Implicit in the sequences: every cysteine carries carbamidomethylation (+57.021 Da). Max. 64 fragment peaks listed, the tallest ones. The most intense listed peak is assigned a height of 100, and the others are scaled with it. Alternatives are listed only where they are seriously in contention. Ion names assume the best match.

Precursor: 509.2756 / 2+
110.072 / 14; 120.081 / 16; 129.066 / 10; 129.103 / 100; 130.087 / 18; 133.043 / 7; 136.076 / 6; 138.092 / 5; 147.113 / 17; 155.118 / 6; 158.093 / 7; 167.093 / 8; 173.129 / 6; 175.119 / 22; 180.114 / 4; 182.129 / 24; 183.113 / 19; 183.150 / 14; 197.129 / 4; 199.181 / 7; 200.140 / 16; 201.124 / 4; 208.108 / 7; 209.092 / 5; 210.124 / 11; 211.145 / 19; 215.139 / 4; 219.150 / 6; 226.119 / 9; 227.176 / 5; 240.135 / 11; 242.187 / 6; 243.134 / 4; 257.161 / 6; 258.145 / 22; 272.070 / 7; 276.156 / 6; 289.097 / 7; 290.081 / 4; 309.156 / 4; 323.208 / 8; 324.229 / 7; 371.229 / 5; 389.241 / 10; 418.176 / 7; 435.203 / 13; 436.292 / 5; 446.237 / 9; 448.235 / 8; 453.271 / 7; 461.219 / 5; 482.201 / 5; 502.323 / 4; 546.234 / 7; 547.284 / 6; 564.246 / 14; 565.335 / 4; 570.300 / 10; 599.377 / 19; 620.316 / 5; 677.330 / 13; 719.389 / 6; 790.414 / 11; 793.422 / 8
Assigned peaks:
129.103: y1-H2O
130.087: y1-NH3
133.043: C(cam) immonium
147.113: y1
200.140: a2
210.124: b2-H2O
257.161: y2-H2O
258.145: y2-NH3
323.208: b3-H2O
418.176: y3-NH3
435.203: y3
436.292: b4-H2O
546.234: y4-H2O
564.246: y4
565.335: b5-H2O
677.330: y5
790.414: y6
Suggested sequence: QVLLECQK
Confidence: very high, 99%
Formula: C43H76N12O14S; Calculated mass: 1016.5325 Da; Mass error: +4.1 ppm; Matched intensity: 41%; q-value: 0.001; From protein: Nesprin-2 (Syne2, Q6ZWQ0); Protein positions: 6682-6689; Species: Mus musculus; Observed mass: 1016.537 Da

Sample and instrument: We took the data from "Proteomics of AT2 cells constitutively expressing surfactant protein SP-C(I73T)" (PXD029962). The sample material stems from Mus musculus. Experimental condition: strain: C57BL/6J; material: isolated lung alveolar type 2 cells; genotype: Sftpc I73T knock-in with Emc3 deletion in AT2 cells (I73T/CreERT;Emc3 flox/flox). The protease here was trypsin. Instrument = Q Exactive HF; fragmentation = HCD.